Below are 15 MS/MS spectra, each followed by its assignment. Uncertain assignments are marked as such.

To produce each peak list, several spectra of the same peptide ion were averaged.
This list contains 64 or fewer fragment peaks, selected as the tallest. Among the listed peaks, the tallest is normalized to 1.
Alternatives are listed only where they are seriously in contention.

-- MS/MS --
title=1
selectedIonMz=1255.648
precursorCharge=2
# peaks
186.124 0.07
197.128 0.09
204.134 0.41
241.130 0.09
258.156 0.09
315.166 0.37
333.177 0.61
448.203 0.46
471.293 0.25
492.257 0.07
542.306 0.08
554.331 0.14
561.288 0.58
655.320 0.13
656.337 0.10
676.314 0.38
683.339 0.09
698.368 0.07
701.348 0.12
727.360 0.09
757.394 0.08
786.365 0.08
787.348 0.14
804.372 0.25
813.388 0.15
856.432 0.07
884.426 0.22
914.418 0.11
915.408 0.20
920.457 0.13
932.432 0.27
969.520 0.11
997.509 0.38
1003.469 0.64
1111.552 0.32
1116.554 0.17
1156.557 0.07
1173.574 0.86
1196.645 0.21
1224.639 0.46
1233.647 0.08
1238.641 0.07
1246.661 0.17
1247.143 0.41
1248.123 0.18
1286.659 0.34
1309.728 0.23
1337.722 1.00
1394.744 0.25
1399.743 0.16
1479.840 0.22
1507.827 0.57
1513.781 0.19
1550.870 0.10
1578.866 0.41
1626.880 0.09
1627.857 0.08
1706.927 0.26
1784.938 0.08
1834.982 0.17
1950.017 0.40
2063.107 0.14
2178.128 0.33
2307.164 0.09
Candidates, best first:
- TRFSYASALNLLGLAQQDLDEGK (0.99)
Chemical formula: C110H176N30O37 | Explained intensity: 89% | Protein's organism: Escherichia coli
Assignments:
b12 1337.72
y11 1173.57
y9 1003.47
y3 333.18
y5 561.29
b14 1507.83
y4 448.20
b11 1224.64
precursor-NH3^2 1247.14
y2 204.13
b15 1578.87
b18 1950.02
b9 997.51
y6 676.31
y3-H2O 315.17
y12 1286.66
b20 2178.13
b10 1111.55
y8 932.43
b16 1706.93
y7 804.37
b13 1394.74
a12 1309.73
b8 884.43
a14 1479.84
a11 1196.65
y8-NH3 915.41
y14 1513.78
y10 1116.55
b17 1834.98
y13 1399.74
b7 813.39
y7-NH3 787.35
b19 2063.11
b5 655.32
y8-H2O 914.42
a9 969.52
a15 1550.87
y15 1626.88
b2 258.16
b21 2307.16
b2-NH3 241.13
y7-H2O 786.37
y14^2 757.39
y17 1784.94
y15 isotope 1627.86
y11-NH3 1156.56
b4 492.26
a8 856.43
y2-H2O 186.12

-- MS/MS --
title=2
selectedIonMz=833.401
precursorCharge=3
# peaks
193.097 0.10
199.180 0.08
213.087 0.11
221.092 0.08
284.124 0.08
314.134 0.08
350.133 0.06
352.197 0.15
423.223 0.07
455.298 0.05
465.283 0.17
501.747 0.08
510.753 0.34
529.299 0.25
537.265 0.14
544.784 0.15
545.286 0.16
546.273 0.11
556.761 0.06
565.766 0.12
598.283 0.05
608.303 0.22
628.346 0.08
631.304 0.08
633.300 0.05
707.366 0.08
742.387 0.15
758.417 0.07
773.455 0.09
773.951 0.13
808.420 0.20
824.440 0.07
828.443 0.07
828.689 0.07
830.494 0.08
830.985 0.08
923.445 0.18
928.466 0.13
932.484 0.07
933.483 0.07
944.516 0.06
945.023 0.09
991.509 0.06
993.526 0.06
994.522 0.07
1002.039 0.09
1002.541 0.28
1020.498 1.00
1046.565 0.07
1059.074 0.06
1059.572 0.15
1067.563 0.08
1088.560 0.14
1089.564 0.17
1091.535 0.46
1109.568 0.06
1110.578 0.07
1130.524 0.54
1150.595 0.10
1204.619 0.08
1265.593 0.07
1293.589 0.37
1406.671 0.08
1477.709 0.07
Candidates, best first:
- TLHIYN[+0.9840]WSDYIAPDTVANFEK (0.99)
Chemical formula: C116H164N26O36 | Explained intensity: 41% | Protein's organism: Escherichia coli
Assignments:
y9 1020.50
y10 1091.54
y9^2 510.75
y5 608.30
y7 808.42
y8 923.45
b4 465.28
b3 352.20
y4 537.27
y10^2 546.27
b5 628.35
y11 1204.62
y6 707.37
y9-H2O^2 501.75
int APD 284.12
int PDT 314.13
y3 423.22
int PDTVAN 598.28

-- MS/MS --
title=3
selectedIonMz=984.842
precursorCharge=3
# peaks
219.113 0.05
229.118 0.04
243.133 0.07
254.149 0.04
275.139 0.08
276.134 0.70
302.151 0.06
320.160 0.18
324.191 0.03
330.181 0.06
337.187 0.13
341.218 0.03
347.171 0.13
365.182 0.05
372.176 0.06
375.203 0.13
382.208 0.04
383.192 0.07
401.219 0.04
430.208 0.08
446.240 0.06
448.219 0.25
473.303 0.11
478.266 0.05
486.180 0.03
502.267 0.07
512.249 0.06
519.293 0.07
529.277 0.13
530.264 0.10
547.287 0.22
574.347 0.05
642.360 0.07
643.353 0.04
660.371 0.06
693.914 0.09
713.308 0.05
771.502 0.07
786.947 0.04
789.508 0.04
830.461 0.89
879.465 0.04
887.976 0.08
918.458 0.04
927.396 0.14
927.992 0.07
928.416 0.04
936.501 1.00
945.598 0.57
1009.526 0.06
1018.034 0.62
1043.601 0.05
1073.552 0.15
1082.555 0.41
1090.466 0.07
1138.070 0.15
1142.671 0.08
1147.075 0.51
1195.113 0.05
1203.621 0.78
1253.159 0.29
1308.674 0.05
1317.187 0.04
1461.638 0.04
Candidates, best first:
- TAFQVLEEYPDSGENIVDALAVFLRR (0.90)
Chemical formula: C133H206N34O42 | Explained intensity: 88%
Assignments:
y17^2 936.50
y15^2 830.46
y21^2 1203.62
int FQ 276.13
y18^2 1018.03
y8 945.60
y20^2 1147.08
y19^2 1082.56
y22^2 1253.16
b4 448.22
b5 547.29
b3 320.16
y20-H2O^2 1138.07
y19-H2O^2 1073.55
int FQV 375.20
int AFQ 347.17
b5-H2O 529.28
y8^2 473.30
b5-NH3 530.26
y12^2 693.91
y16^2 887.98
b4-H2O 430.21
y10-NH3 1142.67
a5 519.29
y17-NH3^2 927.99
b6-H2O 642.36
int LE 243.13
int AFQV 446.24
int LEE 372.18
y18-NH3^2 1009.53
b3-H2O 302.15
b6 660.37
y23-NH3^2 1308.67
y4-NH3 574.35
int AF 219.11
y21-NH3^2 1195.11
y9-NH3 1043.60
y14^2 786.95
b6-H2O isotope 643.35
y23^2 1317.19
b8 918.46
y16-NH3^2 879.47
int QVL 341.22
int PDSGE 486.18

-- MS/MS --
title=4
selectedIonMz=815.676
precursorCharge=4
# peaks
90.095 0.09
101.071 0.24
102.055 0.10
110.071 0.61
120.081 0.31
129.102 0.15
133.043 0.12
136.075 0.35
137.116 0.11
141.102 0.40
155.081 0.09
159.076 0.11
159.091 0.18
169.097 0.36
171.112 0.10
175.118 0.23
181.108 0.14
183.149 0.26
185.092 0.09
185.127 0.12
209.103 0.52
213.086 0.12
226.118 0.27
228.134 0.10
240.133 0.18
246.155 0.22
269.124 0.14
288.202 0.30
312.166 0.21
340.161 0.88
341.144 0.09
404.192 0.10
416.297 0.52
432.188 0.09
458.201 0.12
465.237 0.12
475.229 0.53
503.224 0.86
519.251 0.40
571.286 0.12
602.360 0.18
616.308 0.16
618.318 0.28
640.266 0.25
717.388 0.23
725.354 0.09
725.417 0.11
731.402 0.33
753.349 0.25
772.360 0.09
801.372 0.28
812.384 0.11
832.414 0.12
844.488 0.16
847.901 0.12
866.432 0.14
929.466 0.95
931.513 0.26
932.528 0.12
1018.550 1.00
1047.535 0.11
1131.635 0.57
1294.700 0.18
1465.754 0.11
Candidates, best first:
- SSWNRAAPNTIPTAAKAGGNYLSSLLVGSEAR (0.90)
Chemical formula: C141H227N43O46 | Explained intensity: 29% | Protein's organism: Escherichia coli
Assignments:
y10 1018.55
y11 1131.64
y5 519.25
Imm-Y 136.08
y7 731.40
y6 618.32
y9 931.51
y1 175.12
y2 246.16
int AAP 240.13
Imm-W 159.09
y12 1294.70
y8 844.49
y9 isotope 932.53
y14 1465.75
Imm-E 102.06

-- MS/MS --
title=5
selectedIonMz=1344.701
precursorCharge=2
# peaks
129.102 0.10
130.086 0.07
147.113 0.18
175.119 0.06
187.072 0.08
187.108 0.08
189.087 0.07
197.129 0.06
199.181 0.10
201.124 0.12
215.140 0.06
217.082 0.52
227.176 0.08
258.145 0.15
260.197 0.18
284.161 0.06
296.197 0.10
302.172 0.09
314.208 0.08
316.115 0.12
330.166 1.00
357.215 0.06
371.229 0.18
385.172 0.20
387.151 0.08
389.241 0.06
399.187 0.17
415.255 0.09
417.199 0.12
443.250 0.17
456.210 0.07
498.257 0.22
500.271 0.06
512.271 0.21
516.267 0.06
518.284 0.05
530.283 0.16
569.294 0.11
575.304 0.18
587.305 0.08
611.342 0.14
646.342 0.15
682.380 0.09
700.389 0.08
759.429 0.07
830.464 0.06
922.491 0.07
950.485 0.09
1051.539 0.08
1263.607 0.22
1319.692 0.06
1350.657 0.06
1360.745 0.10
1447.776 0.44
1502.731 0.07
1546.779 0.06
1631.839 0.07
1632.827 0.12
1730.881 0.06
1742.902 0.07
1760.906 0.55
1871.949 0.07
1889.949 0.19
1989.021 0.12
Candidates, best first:
- TDLISVAVEPTDSPVIAQALAGEEIK with a sodium ion in place of a proton (+21.982 Da) (unlocalised) (0.99)
Protein's organism: Escherichia coli
Assignments:
b3 330.17
y17 1760.91
b2 217.08
b12 1263.61
b5-H2O 512.27
y18 1889.95
y3-H2O 371.23
y2 260.20
y1 147.11
y5 575.30
b4 443.25
b5 530.28
int SVA 258.15
y6 646.34
b6-H2O 611.34
int IS 201.12
y19 1989.02
int GEE 316.12
y1-H2O 129.10
int LI-CO 199.18
int LIS-H2O 296.20
a4 415.26
a3 302.17
b7-H2O 682.38
int GE 187.07
int AGEE 387.15
int LI 227.18
int LIS 314.21
int SV 187.11
b7 700.39
y18-H2O 1871.95
y1-NH3 130.09
a2 189.09
y17-H2O 1742.90
y7 759.43
int SPV 284.16
y3 389.24
b17 1730.88
int SVAV 357.22
y8 830.46
y4-H2O 500.27
int PV 197.13
y4 518.28

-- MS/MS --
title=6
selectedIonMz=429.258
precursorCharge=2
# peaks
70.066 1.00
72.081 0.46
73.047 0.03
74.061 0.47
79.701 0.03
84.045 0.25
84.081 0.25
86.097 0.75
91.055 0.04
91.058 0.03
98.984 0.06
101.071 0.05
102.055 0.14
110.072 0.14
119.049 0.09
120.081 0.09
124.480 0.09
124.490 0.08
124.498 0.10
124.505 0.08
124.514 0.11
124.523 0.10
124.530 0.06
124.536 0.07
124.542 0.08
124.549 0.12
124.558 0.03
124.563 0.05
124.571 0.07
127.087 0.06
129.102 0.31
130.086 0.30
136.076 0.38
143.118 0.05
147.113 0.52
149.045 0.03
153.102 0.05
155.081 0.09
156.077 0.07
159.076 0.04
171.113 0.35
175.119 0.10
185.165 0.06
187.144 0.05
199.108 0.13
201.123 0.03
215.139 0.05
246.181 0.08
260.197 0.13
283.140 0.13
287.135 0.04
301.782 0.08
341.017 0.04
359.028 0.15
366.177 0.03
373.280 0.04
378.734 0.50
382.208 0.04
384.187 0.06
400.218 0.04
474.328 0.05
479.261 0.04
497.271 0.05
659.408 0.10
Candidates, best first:
- TPGQTLLK (0.99)
Chemical formula: C38H68N10O12 | Explained intensity: 63% | Protein's organism: Escherichia coli
Assignments:
Imm-P 70.07
Imm-L/I 86.10
y1 147.11
y7^2 378.73
a1 74.06
a2 171.11
y1-H2O 129.10
y1-NH3 130.09
Imm-Q-NH3 84.05
Imm-K-NH3 84.08
int PGQ 283.14
b2 199.11
y2 260.20
y6 659.41
int PG 155.08
int PG-CO 127.09
b4 384.19
y4 474.33
Imm-Q 101.07
int TL 215.14
int PGQTL 497.27
int TL-CO 187.14
int GQT 287.14
int GQTL 400.22
y3 373.28
b4-H2O 366.18

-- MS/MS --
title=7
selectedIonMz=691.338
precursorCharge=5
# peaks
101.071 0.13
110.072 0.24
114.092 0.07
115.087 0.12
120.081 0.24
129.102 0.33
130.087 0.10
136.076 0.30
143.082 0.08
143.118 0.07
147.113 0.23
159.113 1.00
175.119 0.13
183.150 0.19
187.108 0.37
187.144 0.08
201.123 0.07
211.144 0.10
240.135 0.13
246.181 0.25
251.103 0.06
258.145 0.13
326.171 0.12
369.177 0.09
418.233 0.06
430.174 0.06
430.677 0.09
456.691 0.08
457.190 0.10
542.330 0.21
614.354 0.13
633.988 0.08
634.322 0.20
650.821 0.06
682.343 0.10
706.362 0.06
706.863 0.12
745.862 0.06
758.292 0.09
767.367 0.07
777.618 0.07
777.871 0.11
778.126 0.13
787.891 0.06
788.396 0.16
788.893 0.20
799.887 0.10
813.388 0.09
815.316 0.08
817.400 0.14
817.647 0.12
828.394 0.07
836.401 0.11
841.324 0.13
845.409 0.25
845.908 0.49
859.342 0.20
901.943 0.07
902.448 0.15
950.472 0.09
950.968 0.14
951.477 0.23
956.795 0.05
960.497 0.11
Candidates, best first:
- SVAAQQAQYKDQVAFFHGC[+57.0215]FVNYNHPQLGK (0.60)
Assignments:
y3^2 159.11
b2 187.11
y1-H2O 129.10
Imm-Y 136.08
Imm-H 110.07
Imm-F 120.08
y1 147.11
b17-H2O^2 951.48
y5 542.33
Imm-Q 101.07
b3-H2O 240.14
b3 258.15
y1-NH3 130.09
y13^2 767.37
b12-H2O^2 650.82
y24^3 956.80

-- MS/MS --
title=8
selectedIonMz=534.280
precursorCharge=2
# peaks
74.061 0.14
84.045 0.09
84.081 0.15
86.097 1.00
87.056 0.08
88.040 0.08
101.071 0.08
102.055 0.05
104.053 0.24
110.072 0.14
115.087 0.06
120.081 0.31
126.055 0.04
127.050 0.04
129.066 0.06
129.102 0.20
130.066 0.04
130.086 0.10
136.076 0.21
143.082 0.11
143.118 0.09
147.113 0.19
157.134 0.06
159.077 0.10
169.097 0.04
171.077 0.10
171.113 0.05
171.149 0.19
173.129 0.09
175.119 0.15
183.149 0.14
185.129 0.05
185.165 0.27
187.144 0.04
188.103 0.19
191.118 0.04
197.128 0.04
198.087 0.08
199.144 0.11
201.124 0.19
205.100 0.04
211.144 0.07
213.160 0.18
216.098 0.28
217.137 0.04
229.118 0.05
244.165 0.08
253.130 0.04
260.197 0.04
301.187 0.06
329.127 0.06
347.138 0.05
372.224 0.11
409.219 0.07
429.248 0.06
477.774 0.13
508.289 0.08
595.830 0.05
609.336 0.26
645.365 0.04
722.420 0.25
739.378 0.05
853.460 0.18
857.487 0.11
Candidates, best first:
- TGGIYFGQPK (0.99)
Chemical formula: C50H74N12O14 | Explained intensity: 44% | Protein's organism: Escherichia coli
Assignments:
Imm-L/I 86.10
Imm-F 120.08
b3 216.10
Imm-Y 136.08
y1-H2O 129.10
a3 188.10
y1 147.11
Imm-K-NH3 84.08
a1 74.06
y3 372.22
y1-NH3 130.09
b2 159.08
Imm-Q-NH3 84.05
b3-H2O 198.09
y2 244.17
Imm-Q 101.07
y4 429.25
y6 739.38

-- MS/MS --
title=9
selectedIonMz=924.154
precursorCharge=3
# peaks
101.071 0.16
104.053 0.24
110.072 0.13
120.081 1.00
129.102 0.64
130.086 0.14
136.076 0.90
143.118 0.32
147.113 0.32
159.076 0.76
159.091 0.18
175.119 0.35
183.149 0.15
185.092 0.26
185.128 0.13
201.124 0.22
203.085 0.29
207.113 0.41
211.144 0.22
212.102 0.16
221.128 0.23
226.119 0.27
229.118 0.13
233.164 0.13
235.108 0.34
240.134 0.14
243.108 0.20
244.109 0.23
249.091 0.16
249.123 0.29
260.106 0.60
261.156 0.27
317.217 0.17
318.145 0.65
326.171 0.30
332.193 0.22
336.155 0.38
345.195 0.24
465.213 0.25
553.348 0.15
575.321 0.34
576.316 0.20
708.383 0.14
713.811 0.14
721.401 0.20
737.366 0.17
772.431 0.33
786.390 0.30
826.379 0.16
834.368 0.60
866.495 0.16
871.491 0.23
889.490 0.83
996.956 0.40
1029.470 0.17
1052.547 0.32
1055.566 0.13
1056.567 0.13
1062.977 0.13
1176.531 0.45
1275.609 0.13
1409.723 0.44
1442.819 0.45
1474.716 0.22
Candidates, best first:
- TGATGGFGSYVAFIPEKELGIVMLANK (0.60)
Assignments:
Imm-F 120.08
Imm-Y 136.08
b2 159.08
y1-H2O 129.10
y1 147.11
y2 261.16
Imm-M 104.05
y3 332.19
y13^2 721.40
y5 576.32
b3-H2O 212.10
y1-NH3 130.09

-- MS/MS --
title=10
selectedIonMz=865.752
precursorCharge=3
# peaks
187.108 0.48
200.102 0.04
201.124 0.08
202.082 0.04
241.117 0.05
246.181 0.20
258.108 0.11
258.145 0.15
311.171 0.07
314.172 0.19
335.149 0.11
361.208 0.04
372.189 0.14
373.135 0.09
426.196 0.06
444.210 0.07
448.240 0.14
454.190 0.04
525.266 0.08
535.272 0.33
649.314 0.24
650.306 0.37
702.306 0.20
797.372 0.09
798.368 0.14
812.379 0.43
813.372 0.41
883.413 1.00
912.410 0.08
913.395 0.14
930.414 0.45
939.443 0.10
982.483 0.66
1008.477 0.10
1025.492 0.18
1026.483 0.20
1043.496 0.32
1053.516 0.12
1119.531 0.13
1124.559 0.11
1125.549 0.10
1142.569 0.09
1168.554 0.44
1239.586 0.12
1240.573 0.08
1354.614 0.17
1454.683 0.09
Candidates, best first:
- SVANSQDIDLVVN[+0.9840]AN[+0.9840]AVAYNSSDVK (0.99)
Chemical formula: C109H175N29O44 | Explained intensity: 85%
Assignments:
y8 883.41
y9 982.48
b2 187.11
b9 930.41
y11 1168.55
y7 812.38
y7 isotope 813.37
y5 535.27
b10 1043.50
y6 649.31
b7 702.31
b10-H2O isotope 1026.48
y2 246.18
int VVN[+0.9840] 314.17
b10-H2O 1025.49
y13 1354.61
b3 258.15
y4 448.24
b4 372.19
b9-NH3 913.40
b8-NH3 798.37
y10 1053.52
y12 1239.59
int AN[+0.9840]A 258.11
b11-H2O 1124.56
b11-NH3 1125.55
b8-H2O 797.37
b11 1142.57
int N[+0.9840]AN[+0.9840]A 373.14
y12 isotope 1240.57
b9-H2O 912.41
int SQDI 444.21
int NS 202.08
y3 361.21

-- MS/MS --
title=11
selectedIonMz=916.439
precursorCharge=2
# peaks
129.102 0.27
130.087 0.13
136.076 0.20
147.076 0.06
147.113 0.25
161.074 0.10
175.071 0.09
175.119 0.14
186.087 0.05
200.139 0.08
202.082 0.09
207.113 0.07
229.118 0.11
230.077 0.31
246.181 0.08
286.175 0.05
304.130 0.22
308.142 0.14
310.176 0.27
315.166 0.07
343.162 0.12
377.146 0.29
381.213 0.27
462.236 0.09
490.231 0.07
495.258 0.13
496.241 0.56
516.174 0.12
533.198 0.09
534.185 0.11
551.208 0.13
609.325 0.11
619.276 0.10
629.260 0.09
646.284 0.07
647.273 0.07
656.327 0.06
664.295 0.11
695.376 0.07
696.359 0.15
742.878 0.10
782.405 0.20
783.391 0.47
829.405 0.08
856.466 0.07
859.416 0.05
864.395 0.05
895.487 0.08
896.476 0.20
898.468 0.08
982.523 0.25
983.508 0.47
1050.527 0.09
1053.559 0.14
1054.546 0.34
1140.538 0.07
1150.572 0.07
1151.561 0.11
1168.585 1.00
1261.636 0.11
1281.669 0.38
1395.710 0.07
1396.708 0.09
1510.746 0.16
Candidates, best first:
- SSFN[+0.9840]NINASISSIN[+0.9840]AYK (0.65)
- SSFNN[+0.9840]INASISSIN[+0.9840]AYK (0.30)
These differ only in where the modification sits.
Protein's organism: Escherichia coli
Assignments for the leading candidate:
y11 1168.59
y4 496.24
y9 983.51
y7 783.39
y12 1281.67
y10 1054.55
int N[+0.9840]N 230.08
int FN[+0.9840]N 377.15
y1-H2O 129.10
y2 310.18
y3 381.21
y1 147.11
b3-H2O 304.13
y8 896.48
Imm-Y 136.08
y14 1510.75
y6 696.36
b5 551.21
y1-NH3 130.09
int N[+0.9840]NI 343.16
int IN[+0.9840] 229.12
b6 664.30
y5 609.33
b5-NH3 534.19
y11-NH3 1151.56
b2 175.07
int N[+0.9840]N-CO 202.08
y13 isotope 1396.71
b5-H2O 533.20
y15^2 829.41
b6-NH3 647.27
y11-H2O 1150.57
y13 1395.71
b6-H2O 646.28
int FN[+0.9840]NI 490.23
a2 147.08
int NA 186.09

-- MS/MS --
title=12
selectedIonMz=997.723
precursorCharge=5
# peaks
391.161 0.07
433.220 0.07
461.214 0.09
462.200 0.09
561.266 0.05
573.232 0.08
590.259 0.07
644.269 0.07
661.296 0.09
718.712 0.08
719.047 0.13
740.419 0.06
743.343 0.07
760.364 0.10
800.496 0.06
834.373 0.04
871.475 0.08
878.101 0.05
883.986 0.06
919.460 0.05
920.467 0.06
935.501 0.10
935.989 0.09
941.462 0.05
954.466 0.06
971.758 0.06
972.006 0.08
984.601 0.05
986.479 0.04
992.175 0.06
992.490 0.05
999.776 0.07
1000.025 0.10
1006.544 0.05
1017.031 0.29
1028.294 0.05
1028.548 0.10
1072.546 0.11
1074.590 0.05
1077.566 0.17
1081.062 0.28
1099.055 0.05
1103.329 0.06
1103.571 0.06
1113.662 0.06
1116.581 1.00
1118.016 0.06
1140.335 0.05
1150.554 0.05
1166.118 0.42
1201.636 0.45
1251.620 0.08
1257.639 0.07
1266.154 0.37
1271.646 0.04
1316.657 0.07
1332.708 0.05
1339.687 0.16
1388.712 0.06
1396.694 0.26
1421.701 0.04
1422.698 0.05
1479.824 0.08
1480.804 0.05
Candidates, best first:
- TVINFDN[+0.9840]AIIAAGSRPIQLPFIPHEDPRIWDSTDALELKEVPER (0.30)
- TVIN[+0.9840]FDNAIIAAGSRPIQLPFIPHEDPRIWDSTDALELKEVPER (0.30)
These differ only in where the modification sits.
Assignments for the leading candidate:
y18^2 1077.57
y18^3 isotope 719.05
y18^3 718.71
y22^2 1316.66
b14 1388.71
y35^3 1332.71
y22^3 878.10

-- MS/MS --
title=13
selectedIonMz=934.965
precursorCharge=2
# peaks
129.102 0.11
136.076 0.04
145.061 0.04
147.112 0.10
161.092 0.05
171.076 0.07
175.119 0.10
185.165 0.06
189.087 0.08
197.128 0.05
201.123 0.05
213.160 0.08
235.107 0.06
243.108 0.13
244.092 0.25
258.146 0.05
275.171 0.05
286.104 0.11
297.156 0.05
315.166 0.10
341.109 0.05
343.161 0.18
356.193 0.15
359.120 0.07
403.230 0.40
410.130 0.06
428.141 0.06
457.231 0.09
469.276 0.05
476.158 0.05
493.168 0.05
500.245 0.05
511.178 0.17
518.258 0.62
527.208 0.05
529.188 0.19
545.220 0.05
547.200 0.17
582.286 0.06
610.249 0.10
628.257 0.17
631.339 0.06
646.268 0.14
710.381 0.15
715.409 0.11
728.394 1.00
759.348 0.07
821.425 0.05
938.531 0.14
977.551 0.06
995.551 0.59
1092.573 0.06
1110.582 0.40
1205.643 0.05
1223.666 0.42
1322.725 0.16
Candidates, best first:
- TSDN[+0.9840]GAVIDGPLPLN[+0.9840]GAQK (0.99)
Chemical formula: C79H129N21O31 | Explained intensity: 76% | Protein's organism: Escherichia coli
Assignments:
y7 728.39
y5 518.26
y10 995.55
y12 1223.67
y4 403.23
y11 1110.58
int N[+0.9840]GA 244.09
b6-H2O 529.19
int N[+0.9840]GAV 343.16
b7-H2O 628.26
b6 547.20
y13 1322.73
b7 646.27
y9 938.53
y1-H2O 129.10
b3-H2O 286.10
y1 147.11
b2 189.09
int VI 213.16
b8 759.35
int DN[+0.9840]GA 359.12
b2-H2O 171.08
y6 631.34
y11-H2O 1092.57
int VI-CO 185.17
int PLN[+0.9840]GAQ 582.29
y12-H2O 1205.64
b5 476.16
a2 161.09
y2 275.17
y2-NH3 258.15

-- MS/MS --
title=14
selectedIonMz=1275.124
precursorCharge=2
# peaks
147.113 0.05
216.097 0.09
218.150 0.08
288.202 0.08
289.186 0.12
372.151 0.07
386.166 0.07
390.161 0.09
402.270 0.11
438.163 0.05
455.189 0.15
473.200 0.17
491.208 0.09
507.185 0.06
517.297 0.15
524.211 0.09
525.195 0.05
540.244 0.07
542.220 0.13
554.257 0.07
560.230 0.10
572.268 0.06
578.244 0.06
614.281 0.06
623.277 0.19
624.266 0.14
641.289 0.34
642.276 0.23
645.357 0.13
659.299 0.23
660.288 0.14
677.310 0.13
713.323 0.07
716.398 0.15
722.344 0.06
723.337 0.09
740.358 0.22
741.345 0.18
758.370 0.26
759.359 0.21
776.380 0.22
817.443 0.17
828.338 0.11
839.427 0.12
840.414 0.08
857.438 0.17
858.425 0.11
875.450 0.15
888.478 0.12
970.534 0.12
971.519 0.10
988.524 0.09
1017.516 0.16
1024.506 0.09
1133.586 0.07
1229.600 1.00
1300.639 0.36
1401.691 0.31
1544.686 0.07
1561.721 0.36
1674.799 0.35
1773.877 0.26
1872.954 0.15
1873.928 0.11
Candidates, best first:
- SSNTTSVVVLC[+57.0215]TAPDEATAQDLAAK (0.99)
Chemical formula: C105H177N29O42S | Explained intensity: 70%
Assignments:
y12 1229.60
y13 1300.64
y15 1561.72
y16 1674.80
y14 1401.69
b8-H2O 758.37
y17 1773.88
b7-H2O 659.30
b8 776.38
b8-NH3 759.36
b5-H2O 473.20
b9-H2O 857.44
y8 817.44
y10 1017.52
b9 875.45
y5 517.30
y18 1872.95
y7 716.40
b7-NH3 660.29
y6 645.36
b7 677.31
b10-H2O 970.53
y3 289.19
y9 888.48
y18 isotope 1873.93
b9-NH3 858.43
y4 402.27
b6-H2O 560.23
b10-NH3 971.52
b4 390.16
b10 988.52
b5 491.21
int NT 216.10
y2 218.15
y15-NH3 1544.69
b4-H2O 372.15
b6 578.24
y1 147.11

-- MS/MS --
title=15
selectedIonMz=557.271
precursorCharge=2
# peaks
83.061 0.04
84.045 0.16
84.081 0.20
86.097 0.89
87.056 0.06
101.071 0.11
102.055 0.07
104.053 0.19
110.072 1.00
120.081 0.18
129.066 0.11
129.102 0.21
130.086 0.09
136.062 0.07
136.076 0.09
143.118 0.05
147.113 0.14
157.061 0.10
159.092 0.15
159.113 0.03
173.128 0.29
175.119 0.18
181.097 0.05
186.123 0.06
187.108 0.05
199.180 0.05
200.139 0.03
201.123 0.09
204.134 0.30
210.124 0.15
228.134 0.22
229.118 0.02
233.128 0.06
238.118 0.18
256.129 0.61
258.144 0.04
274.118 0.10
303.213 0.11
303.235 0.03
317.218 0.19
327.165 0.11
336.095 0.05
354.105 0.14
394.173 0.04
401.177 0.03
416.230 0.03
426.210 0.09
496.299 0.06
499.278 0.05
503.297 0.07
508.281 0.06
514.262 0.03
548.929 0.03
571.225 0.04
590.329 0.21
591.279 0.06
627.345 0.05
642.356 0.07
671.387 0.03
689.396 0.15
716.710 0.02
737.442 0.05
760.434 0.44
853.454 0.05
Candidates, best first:
- S[+79.9663]SVAVSWIGK (0.50)
- SS[+79.9663]VAVSWIGK (0.50)
These differ only in where the modification sits.
Protein's organism: Escherichia coli
Assignments for the leading candidate:
Imm-L/I 86.10
b3-H3PO4 256.13
y7 760.43
y2 204.13
y5 590.33
y1-H2O 129.10
Imm-K-NH3 84.08
y3 317.22
Imm-W 159.09
y6 689.40
y1 147.11
b3 354.11
b4-H3PO4 327.17
b2-H3PO4 157.06
int SW 274.12
y1-NH3 130.09
y4 503.30
precursor-H3PO4^2 508.28
y2-H2O 186.12
y2-NH3 187.11
b3-H2O 336.10
int SVA 258.14
y6-H2O 671.39

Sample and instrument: The specimen is from Escherichia coli. The fragments were produced by HCD.